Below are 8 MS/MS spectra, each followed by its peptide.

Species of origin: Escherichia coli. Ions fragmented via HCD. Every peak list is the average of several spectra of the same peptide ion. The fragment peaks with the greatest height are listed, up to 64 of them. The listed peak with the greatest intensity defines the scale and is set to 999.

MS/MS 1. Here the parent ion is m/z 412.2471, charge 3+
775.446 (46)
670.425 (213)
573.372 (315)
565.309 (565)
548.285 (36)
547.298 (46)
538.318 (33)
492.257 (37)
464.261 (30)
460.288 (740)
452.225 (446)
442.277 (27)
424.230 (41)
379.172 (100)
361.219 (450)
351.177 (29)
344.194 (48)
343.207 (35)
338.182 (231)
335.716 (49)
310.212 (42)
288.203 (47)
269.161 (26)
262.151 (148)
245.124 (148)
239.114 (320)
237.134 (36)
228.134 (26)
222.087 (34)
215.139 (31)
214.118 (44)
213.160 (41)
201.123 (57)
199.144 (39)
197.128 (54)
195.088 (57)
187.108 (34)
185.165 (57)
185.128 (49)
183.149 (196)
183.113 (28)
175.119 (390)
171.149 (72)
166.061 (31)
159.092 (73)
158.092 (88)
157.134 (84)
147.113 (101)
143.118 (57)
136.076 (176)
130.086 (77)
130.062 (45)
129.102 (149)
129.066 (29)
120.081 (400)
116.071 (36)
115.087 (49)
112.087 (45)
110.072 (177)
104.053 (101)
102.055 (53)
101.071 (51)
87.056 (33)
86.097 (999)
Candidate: THVNIPLVVSR, near certain, 99%
Chemical formula: C55H95N17O15; Intensity explained: 73%; Protein match: PTS system mannose-specific EIID component (manZ, P69805)
Labelled peaks:
775.446 (46) (b7)
670.425 (213) (y6)
573.372 (315) (y5)
565.309 (565) (b5)
548.285 (36) (b5-NH3)
547.298 (46) (b5-H2O)
538.318 (33) (unknown)
492.257 (37) (unknown)
464.261 (30) (internal HVNI)
460.288 (740) (y4)
452.225 (446) (b4)
442.277 (27) (y4-H2O)
424.230 (41) (a4)
379.172 (100) (unknown)
361.219 (450) (y3)
351.177 (29) (internal HVN)
344.194 (48) (y3-NH3)
343.207 (35) (y3-H2O)
338.182 (231) (b3)
335.716 (49) (y6(2+))
310.212 (42) (internal PLV)
288.203 (47) (unknown)
269.161 (26) (unknown)
262.151 (148) (y2)
245.124 (148) (y2-NH3)
239.114 (320) (b2)
237.134 (36) (internal HV)
228.134 (26) (internal NI)
222.087 (34) (unknown)
215.139 (31) (unknown)
214.118 (44) (internal VN)
213.160 (41) (internal LV)
201.123 (57) (unknown)
199.144 (39) (internal VV)
197.128 (54) (unknown)
195.088 (57) (unknown)
187.108 (34) (internal VS)
185.165 (57) (internal LV-CO)
185.128 (49) (unknown)
183.149 (196) (unknown)
183.113 (28) (unknown)
175.119 (390) (y1)
171.149 (72) (internal VV-CO)
166.061 (31) (unknown)
159.092 (73) (unknown)
158.092 (88) (y1-NH3)
157.134 (84) (unknown)
147.113 (101) (unknown)
143.118 (57) (unknown)
136.076 (176) (unknown)
130.086 (77) (unknown)
130.062 (45) (unknown)
129.102 (149) (unknown)
129.066 (29) (unknown)
120.081 (400) (unknown)
116.071 (36) (unknown)
115.087 (49) (unknown)
112.087 (45) (immonium R-NH3)
110.072 (177) (immonium H)
104.053 (101) (unknown)
102.055 (53) (unknown)
101.071 (51) (unknown)
87.056 (33) (immonium N)
86.097 (999) (immonium L/I)

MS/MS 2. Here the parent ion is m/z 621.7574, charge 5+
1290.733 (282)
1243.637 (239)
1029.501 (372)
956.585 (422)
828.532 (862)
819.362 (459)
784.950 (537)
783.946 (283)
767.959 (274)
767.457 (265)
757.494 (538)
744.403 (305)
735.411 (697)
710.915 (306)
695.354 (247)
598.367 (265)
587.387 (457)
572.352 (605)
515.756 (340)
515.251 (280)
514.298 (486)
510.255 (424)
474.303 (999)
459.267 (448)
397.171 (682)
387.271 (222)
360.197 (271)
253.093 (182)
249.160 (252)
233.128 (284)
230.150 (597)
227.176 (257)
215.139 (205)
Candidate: TKPYVRLDKNDAAVLLVDHQAGLLSLVR, very likely, 90%
Chemical formula: C139H234N40O40; Intensity explained: 41%; Protein match: Probable hydrolase YcaC (ycaC, P21367)
Labelled peaks:
1290.733 (282) (unknown)
1243.637 (239) (unknown)
1029.501 (372) (unknown)
956.585 (422) (y9)
828.532 (862) (y8)
819.362 (459) (unknown)
784.950 (537) (unknown)
783.946 (283) (unknown)
767.959 (274) (y14(2+)+i)
767.457 (265) (y14(2+))
757.494 (538) (y7)
744.403 (305) (internal PYVRLD)
735.411 (697) (unknown)
710.915 (306) (y13(2+))
695.354 (247) (unknown)
598.367 (265) (unknown)
587.387 (457) (y5)
572.352 (605) (unknown)
515.756 (340) (unknown)
515.251 (280) (unknown)
514.298 (486) (unknown)
510.255 (424) (unknown)
474.303 (999) (y4)
459.267 (448) (unknown)
397.171 (682) (unknown)
387.271 (222) (y3)
360.197 (271) (internal PYV)
253.093 (182) (unknown)
249.160 (252) (unknown)
233.128 (284) (unknown)
230.150 (597) (b2)
227.176 (257) (unknown)
215.139 (205) (unknown)

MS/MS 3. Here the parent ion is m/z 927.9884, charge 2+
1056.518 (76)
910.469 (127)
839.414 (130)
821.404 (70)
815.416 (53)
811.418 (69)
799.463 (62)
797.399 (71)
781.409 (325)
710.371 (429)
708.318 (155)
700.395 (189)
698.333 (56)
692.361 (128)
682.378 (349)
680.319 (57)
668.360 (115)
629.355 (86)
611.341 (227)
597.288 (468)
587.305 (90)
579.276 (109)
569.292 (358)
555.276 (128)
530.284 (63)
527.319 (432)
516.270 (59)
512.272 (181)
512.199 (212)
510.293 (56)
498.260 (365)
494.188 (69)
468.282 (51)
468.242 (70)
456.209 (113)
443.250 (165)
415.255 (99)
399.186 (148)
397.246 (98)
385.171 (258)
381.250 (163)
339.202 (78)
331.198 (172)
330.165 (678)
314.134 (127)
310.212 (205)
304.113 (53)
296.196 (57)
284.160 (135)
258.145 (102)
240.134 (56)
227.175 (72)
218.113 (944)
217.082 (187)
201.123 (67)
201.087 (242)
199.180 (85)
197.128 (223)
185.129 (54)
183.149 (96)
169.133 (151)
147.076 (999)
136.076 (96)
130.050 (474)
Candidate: TDLISVAVEPTDSPVIAQ, near certain, 99%
Chemical formula: C81H135N19O30; Intensity explained: 65%; Protein match: Cysteine synthase A (cysK, P0ABK5)
Labelled peaks:
1056.518 (76) (y10)
910.469 (127) (unknown)
839.414 (130) (unknown)
821.404 (70) (unknown)
815.416 (53) (unknown)
811.418 (69) (unknown)
799.463 (62) (b8)
797.399 (71) (unknown)
781.409 (325) (unknown)
710.371 (429) (unknown)
708.318 (155) (unknown)
700.395 (189) (unknown)
698.333 (56) (unknown)
692.361 (128) (unknown)
682.378 (349) (b7-H2O)
680.319 (57) (unknown)
668.360 (115) (unknown)
629.355 (86) (b6)
611.341 (227) (b6-H2O)
597.288 (468) (internal PTDSPV)
587.305 (90) (unknown)
579.276 (109) (unknown)
569.292 (358) (unknown)
555.276 (128) (unknown)
530.284 (63) (b5)
527.319 (432) (y5)
516.270 (59) (unknown)
512.272 (181) (b5-H2O)
512.199 (212) (unknown)
510.293 (56) (y5-NH3)
498.260 (365) (unknown)
494.188 (69) (unknown)
468.282 (51) (unknown)
468.242 (70) (unknown)
456.209 (113) (unknown)
443.250 (165) (b4)
415.255 (99) (a4)
399.186 (148) (internal DSPV)
397.246 (98) (internal SPVI)
385.171 (258) (unknown)
381.250 (163) (internal PVIA)
339.202 (78) (unknown)
331.198 (172) (y3)
330.165 (678) (b3)
314.134 (127) (internal PTD)
310.212 (205) (internal PVI)
304.113 (53) (internal TDS)
296.196 (57) (unknown)
284.160 (135) (internal SPV)
258.145 (102) (internal SVA)
240.134 (56) (internal SVA-H2O)
227.175 (72) (internal LI)
218.113 (944) (y2)
217.082 (187) (b2)
201.123 (67) (internal IS)
201.087 (242) (y2-NH3)
199.180 (85) (internal LI-CO)
197.128 (223) (internal PV)
185.129 (54) (internal IA)
183.149 (96) (unknown)
169.133 (151) (internal PV-CO)
147.076 (999) (y1)
136.076 (96) (unknown)
130.050 (474) (y1-NH3)

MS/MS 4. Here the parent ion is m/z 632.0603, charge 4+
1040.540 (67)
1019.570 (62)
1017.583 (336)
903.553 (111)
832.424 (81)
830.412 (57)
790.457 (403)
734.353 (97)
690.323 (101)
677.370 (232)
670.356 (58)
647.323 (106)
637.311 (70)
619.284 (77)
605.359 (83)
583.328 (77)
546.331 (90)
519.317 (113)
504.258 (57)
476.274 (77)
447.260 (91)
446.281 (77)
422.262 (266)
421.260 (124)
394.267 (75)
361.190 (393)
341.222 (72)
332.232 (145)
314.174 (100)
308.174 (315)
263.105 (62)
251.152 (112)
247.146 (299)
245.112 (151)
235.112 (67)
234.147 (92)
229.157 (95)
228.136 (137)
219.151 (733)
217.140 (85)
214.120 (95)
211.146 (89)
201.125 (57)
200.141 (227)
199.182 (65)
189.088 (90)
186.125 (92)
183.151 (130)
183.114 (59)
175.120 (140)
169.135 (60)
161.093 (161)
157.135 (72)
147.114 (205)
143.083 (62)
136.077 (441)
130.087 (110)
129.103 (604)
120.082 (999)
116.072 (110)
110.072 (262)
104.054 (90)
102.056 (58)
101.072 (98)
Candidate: TSDFIESREYEKPLNVYGYSK, very likely, 90%
Chemical formula: C114H169N27O38; Intensity explained: 29%; Protein match: ADP-L-glycero-D-manno-heptose-6-epimerase (hldD, P67910)
Labelled peaks:
1040.540 (67) (y9)
1019.570 (62) (unknown)
1017.583 (336) (unknown)
903.553 (111) (unknown)
832.424 (81) (unknown)
830.412 (57) (y7)
790.457 (403) (unknown)
734.353 (97) (b12-H2O(2+))
690.323 (101) (unknown)
677.370 (232) (unknown)
670.356 (58) (unknown)
647.323 (106) (unknown)
637.311 (70) (unknown)
619.284 (77) (unknown)
605.359 (83) (unknown)
583.328 (77) (unknown)
546.331 (90) (unknown)
519.317 (113) (unknown)
504.258 (57) (unknown)
476.274 (77) (unknown)
447.260 (91) (unknown)
446.281 (77) (unknown)
422.262 (266) (unknown)
421.260 (124) (unknown)
394.267 (75) (unknown)
361.190 (393) (unknown)
341.222 (72) (unknown)
332.232 (145) (unknown)
314.174 (100) (unknown)
308.174 (315) (unknown)
263.105 (62) (unknown)
251.152 (112) (unknown)
247.146 (299) (unknown)
245.112 (151) (unknown)
235.112 (67) (unknown)
234.147 (92) (y2)
229.157 (95) (unknown)
228.136 (137) (unknown)
219.151 (733) (unknown)
217.140 (85) (unknown)
214.120 (95) (unknown)
211.146 (89) (unknown)
201.125 (57) (unknown)
200.141 (227) (unknown)
199.182 (65) (unknown)
189.088 (90) (b2)
186.125 (92) (unknown)
183.151 (130) (unknown)
183.114 (59) (unknown)
175.120 (140) (unknown)
169.135 (60) (unknown)
161.093 (161) (a2)
157.135 (72) (unknown)
147.114 (205) (y1)
143.083 (62) (unknown)
136.077 (441) (immonium Y)
130.087 (110) (y1-NH3)
129.103 (604) (y1-H2O)
120.082 (999) (immonium F)
116.072 (110) (unknown)
110.072 (262) (unknown)
104.054 (90) (unknown)
102.056 (58) (immonium E)
101.072 (98) (unknown)

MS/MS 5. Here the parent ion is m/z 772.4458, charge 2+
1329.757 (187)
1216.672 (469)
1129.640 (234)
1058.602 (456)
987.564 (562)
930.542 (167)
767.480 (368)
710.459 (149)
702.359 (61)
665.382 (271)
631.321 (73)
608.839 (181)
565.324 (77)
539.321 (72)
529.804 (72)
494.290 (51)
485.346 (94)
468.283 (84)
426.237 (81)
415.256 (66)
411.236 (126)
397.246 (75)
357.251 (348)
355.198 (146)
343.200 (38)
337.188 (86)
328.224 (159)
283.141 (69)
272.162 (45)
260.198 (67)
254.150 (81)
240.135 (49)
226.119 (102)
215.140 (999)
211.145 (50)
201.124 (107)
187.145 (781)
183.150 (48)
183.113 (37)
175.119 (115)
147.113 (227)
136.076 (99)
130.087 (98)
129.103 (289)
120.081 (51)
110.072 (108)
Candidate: TLLSAAGYGPQKPLK, near certain, 99%
Chemical formula: C71H118N18O20; Intensity explained: 91%; Protein match: Periplasmic murein peptide-binding protein MppA (mppA, P77348)
Labelled peaks:
1329.757 (187) (y13)
1216.672 (469) (y12)
1129.640 (234) (y11)
1058.602 (456) (y10)
987.564 (562) (y9)
930.542 (167) (y8)
767.480 (368) (y7)
710.459 (149) (y6)
702.359 (61) (unknown)
665.382 (271) (y13(2+))
631.321 (73) (unknown)
608.839 (181) (y12(2+))
565.324 (77) (y11(2+))
539.321 (72) (b6-H2O)
529.804 (72) (y10(2+))
494.290 (51) (y9(2+))
485.346 (94) (y4)
468.283 (84) (b5-H2O)
426.237 (81) (unknown)
415.256 (66) (b4)
411.236 (126) (internal GPQK)
397.246 (75) (b4-H2O)
357.251 (348) (y3)
355.198 (146) (unknown)
343.200 (38) (internal LSAA)
337.188 (86) (unknown)
328.224 (159) (b3)
283.141 (69) (internal GPQ)
272.162 (45) (internal LSA)
260.198 (67) (y2)
254.150 (81) (internal LSA-H2O)
240.135 (49) (unknown)
226.119 (102) (internal PQ)
215.140 (999) (b2)
211.145 (50) (internal PL)
201.124 (107) (internal LS)
187.145 (781) (a2)
183.150 (48) (internal PL-CO)
183.113 (37) (internal LS-H2O)
175.119 (115) (unknown)
147.113 (227) (y1)
136.076 (99) (immonium Y)
130.087 (98) (y1-NH3)
129.103 (289) (y1-H2O)
120.081 (51) (unknown)
110.072 (108) (unknown)

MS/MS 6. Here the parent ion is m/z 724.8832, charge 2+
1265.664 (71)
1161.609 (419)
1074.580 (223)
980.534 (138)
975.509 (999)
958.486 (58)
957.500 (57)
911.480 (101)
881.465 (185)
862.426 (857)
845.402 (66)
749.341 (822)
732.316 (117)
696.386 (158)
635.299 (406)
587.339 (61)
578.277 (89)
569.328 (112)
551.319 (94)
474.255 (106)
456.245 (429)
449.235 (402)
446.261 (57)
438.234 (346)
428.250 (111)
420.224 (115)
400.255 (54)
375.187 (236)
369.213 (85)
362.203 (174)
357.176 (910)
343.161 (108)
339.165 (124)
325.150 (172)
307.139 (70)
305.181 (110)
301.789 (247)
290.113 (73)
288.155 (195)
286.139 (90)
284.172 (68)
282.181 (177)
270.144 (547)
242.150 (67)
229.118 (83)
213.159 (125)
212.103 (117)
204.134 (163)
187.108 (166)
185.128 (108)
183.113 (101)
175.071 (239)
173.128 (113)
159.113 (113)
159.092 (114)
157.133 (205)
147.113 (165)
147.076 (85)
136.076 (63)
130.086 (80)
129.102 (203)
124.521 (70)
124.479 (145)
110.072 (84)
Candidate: SSISVLINGESGTGK, near certain, 99%
Chemical formula: C60H105N17O24; Intensity explained: 69%; Protein match: DNA-binding transcriptional regulator NtrC (glnG, P0AFB8)
Labelled peaks:
1265.664 (71) (unknown)
1161.609 (419) (y12)
1074.580 (223) (y11)
980.534 (138) (unknown)
975.509 (999) (y10)
958.486 (58) (y10-NH3)
957.500 (57) (y10-H2O)
911.480 (101) (unknown)
881.465 (185) (unknown)
862.426 (857) (y9)
845.402 (66) (y9-NH3)
749.341 (822) (y8)
732.316 (117) (y8-NH3)
696.386 (158) (unknown)
635.299 (406) (y7)
587.339 (61) (b6)
578.277 (89) (y6)
569.328 (112) (b6-H2O)
551.319 (94) (unknown)
474.255 (106) (b5)
456.245 (429) (b5-H2O)
449.235 (402) (y5)
446.261 (57) (a5)
438.234 (346) (unknown)
428.250 (111) (unknown)
420.224 (115) (unknown)
400.255 (54) (unknown)
375.187 (236) (b4)
369.213 (85) (unknown)
362.203 (174) (y4)
357.176 (910) (b4-H2O)
343.161 (108) (unknown)
339.165 (124) (unknown)
325.150 (172) (unknown)
307.139 (70) (unknown)
305.181 (110) (y3)
301.789 (247) (unknown)
290.113 (73) (unknown)
288.155 (195) (b3)
286.139 (90) (unknown)
284.172 (68) (unknown)
282.181 (177) (unknown)
270.144 (547) (b3-H2O)
242.150 (67) (unknown)
229.118 (83) (unknown)
213.159 (125) (internal VL)
212.103 (117) (unknown)
204.134 (163) (y2)
187.108 (166) (y2-NH3)
185.128 (108) (unknown)
183.113 (101) (unknown)
175.071 (239) (b2)
173.128 (113) (unknown)
159.113 (113) (unknown)
159.092 (114) (unknown)
157.133 (205) (unknown)
147.113 (165) (y1)
147.076 (85) (a2)
136.076 (63) (unknown)
130.086 (80) (y1-NH3)
129.102 (203) (y1-H2O)
124.521 (70) (unknown)
124.479 (145) (unknown)
110.072 (84) (unknown)

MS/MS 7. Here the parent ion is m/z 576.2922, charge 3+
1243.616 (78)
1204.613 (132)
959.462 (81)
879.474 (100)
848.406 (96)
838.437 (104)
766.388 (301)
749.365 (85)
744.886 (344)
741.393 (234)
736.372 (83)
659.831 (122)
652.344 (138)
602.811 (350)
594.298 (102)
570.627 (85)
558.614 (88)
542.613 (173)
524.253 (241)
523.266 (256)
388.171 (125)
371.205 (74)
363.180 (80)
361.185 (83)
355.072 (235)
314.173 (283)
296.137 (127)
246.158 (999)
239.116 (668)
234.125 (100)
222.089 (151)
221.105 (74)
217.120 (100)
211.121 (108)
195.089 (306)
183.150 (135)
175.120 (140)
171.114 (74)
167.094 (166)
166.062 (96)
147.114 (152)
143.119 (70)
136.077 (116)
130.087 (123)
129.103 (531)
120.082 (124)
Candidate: THGLNPNNLNKYDAR, near certain, 99%
Chemical formula: C73H115N25O24; Intensity explained: 65%; Protein match: Phosphoenolpyruvate synthase regulatory protein (ppsR, P0A8A4)
Labelled peaks:
1243.616 (78) (unknown)
1204.613 (132) (y10)
959.462 (81) (unknown)
879.474 (100) (y7)
848.406 (96) (b8)
838.437 (104) (unknown)
766.388 (301) (y6)
749.365 (85) (y6-NH3)
744.886 (344) (y13(2+))
741.393 (234) (unknown)
736.372 (83) (y13-NH3(2+))
659.831 (122) (y11(2+))
652.344 (138) (y5)
602.811 (350) (y10(2+))
594.298 (102) (y10-NH3(2+))
570.627 (85) (unknown)
558.614 (88) (unknown)
542.613 (173) (y14(3+))
524.253 (241) (y4)
523.266 (256) (b5)
388.171 (125) (unknown)
371.205 (74) (unknown)
363.180 (80) (unknown)
361.185 (83) (y3)
355.072 (235) (unknown)
314.173 (283) (unknown)
296.137 (127) (b3)
246.158 (999) (y2)
239.116 (668) (b2)
234.125 (100) (unknown)
222.089 (151) (unknown)
221.105 (74) (b2-H2O)
217.120 (100) (unknown)
211.121 (108) (a2)
195.089 (306) (internal HG)
183.150 (135) (unknown)
175.120 (140) (y1)
171.114 (74) (internal GL)
167.094 (166) (internal HG-CO)
166.062 (96) (unknown)
147.114 (152) (unknown)
143.119 (70) (internal GL-CO)
136.077 (116) (immonium Y)
130.087 (123) (unknown)
129.103 (531) (unknown)
120.082 (124) (unknown)

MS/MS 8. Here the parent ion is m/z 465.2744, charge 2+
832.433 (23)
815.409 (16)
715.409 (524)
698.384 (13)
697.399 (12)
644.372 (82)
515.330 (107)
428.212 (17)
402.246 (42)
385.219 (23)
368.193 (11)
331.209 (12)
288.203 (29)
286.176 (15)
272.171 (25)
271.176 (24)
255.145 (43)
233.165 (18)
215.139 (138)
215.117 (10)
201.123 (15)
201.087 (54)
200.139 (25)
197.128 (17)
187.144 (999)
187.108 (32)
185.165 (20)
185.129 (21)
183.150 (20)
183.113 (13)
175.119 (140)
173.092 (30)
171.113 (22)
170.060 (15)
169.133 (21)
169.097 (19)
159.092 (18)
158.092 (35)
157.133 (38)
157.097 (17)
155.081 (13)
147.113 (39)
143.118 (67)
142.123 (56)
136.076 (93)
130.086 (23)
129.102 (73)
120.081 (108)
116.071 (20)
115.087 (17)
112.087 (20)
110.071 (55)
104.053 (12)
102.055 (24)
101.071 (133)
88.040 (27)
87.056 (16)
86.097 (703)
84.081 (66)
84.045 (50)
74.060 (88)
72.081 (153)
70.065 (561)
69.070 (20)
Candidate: TIAELNLR, near certain, 99%
Chemical formula: C40H72N12O13; Intensity explained: 63%; Protein match: Tyrosine-protein kinase etk (etk, P38134)
Labelled peaks:
832.433 (23) (unknown)
815.409 (16) (unknown)
715.409 (524) (y6)
698.384 (13) (y6-NH3)
697.399 (12) (y6-H2O)
644.372 (82) (y5)
515.330 (107) (y4)
428.212 (17) (internal AELN)
402.246 (42) (y3)
385.219 (23) (y3-NH3)
368.193 (11) (unknown)
331.209 (12) (unknown)
288.203 (29) (y2)
286.176 (15) (b3)
272.171 (25) (unknown)
271.176 (24) (y2-NH3)
255.145 (43) (unknown)
233.165 (18) (unknown)
215.139 (138) (b2)
215.117 (10) (unknown)
201.123 (15) (unknown)
201.087 (54) (internal AE)
200.139 (25) (unknown)
197.128 (17) (b2-H2O)
187.144 (999) (a2)
187.108 (32) (unknown)
185.165 (20) (unknown)
185.129 (21) (internal IA)
183.150 (20) (unknown)
183.113 (13) (unknown)
175.119 (140) (y1)
173.092 (30) (internal AE-CO)
171.113 (22) (unknown)
170.060 (15) (unknown)
169.133 (21) (unknown)
169.097 (19) (unknown)
159.092 (18) (unknown)
158.092 (35) (y1-NH3)
157.133 (38) (internal IA-CO)
157.097 (17) (unknown)
155.081 (13) (unknown)
147.113 (39) (unknown)
143.118 (67) (unknown)
142.123 (56) (unknown)
136.076 (93) (unknown)
130.086 (23) (unknown)
129.102 (73) (unknown)
120.081 (108) (unknown)
116.071 (20) (unknown)
115.087 (17) (unknown)
112.087 (20) (immonium R-NH3)
110.071 (55) (unknown)
104.053 (12) (unknown)
102.055 (24) (immonium E)
101.071 (133) (unknown)
88.040 (27) (unknown)
87.056 (16) (immonium N)
86.097 (703) (immonium L/I)
84.081 (66) (unknown)
84.045 (50) (immonium E-H2O)
74.060 (88) (a1)
72.081 (153) (unknown)
70.065 (561) (unknown)
69.070 (20) (unknown)